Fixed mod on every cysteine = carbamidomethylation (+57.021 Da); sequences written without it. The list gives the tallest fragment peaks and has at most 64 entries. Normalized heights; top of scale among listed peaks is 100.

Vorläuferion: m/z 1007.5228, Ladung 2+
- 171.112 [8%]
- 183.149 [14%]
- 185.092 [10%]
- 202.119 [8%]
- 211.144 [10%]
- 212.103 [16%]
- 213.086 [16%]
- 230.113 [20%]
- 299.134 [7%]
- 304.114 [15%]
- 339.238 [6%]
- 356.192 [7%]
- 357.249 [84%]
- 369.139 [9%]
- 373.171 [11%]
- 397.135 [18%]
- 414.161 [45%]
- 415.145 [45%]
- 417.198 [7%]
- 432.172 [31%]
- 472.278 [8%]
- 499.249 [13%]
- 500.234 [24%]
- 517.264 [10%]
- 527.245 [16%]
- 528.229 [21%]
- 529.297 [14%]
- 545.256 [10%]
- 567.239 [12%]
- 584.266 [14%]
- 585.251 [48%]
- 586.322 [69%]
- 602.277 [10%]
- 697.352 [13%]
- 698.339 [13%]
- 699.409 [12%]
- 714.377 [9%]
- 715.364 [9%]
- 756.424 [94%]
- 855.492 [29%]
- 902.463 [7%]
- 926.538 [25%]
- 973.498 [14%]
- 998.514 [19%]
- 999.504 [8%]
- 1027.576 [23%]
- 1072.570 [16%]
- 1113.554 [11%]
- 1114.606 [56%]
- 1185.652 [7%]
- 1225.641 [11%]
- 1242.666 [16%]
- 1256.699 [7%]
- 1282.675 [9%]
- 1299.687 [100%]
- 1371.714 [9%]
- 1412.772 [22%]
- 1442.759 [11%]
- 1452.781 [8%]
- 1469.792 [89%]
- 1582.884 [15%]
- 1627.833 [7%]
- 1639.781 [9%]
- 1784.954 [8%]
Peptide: QTSDIGLGQSTAVGIGGDPIK
Assignment confidence: confident
Chemical formula: C85H144N24O32
Calculated mass: 2013.0378 Da
Precursor error: -3.4 ppm
Explained intensity: 83%
Cleavages seen: 15 of 20
Species: Ruegeria pomeroyi
Stretches of unproven order: Q1-T2, S3-D4, T11-A12, P19-K21
Ion assignments:
mz,ion
357.25,y3
472.28,y4
529.30,y5
586.32,y6
699.41,y7
756.42,y8
855.49,y9
1027.58,y11
1114.61,y12
1242.67,y13
1299.69,y14
1412.77,y15
1469.79,y16
1582.88,y17
230.11,b2
432.17,b4
545.26,b5
602.28,b6
715.36,b7
339.24,y3-18
1225.64,y13-17
1452.78,y16-17
212.10,b2-18
213.09,b2-17
299.13,b3-18
414.16,b4-18
415.15,b4-17
527.25,b5-18
528.23,b5-17
584.27,b6-18
585.25,b6-17
697.35,b7-18
698.34,b7-17
1639.78,b18-18
202.12,a2
517.26,a5
998.51,precursor-18^2
171.11,int IG
183.15,int PI-28
211.14,int PI
304.11,int TSD
356.19,int GLGQ
373.17,int SDIG
417.20,int TSDI

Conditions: Species listed for the study: Alteromonas macleodii and Ruegeria pomeroyi DSS-3. Conditions of this sample: strain: DSS-3; material: cells; medium: acetate. Proteins were cut into peptides with trypsin. Instrument | Orbitrap Fusion.